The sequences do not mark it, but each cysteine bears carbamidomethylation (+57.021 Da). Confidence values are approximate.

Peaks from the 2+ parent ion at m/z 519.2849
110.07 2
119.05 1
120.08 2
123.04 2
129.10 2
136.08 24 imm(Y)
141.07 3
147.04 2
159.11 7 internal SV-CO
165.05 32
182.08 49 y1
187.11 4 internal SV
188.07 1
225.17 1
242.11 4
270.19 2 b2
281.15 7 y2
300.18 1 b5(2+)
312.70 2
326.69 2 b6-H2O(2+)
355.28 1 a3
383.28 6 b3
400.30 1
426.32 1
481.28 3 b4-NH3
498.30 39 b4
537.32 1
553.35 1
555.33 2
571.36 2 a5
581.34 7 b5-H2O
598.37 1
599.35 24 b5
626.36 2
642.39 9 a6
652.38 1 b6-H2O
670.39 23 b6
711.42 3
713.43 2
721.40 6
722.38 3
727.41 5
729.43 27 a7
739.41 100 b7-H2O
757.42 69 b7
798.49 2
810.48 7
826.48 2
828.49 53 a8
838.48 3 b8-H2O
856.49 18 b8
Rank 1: RLIDTASVY
P(correct): 99%
Modified residues: none; Chemical formula: C46H76N12O15; Precursor mass error: -0.1 ppm; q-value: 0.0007; Protein: NADP-dependent oxidoreductase domain-containing protein (C07D8.6, P91020); Position in protein: 44-52

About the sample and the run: The material is from Caenorhabditis elegans. For digestion, chymotrypsin was used.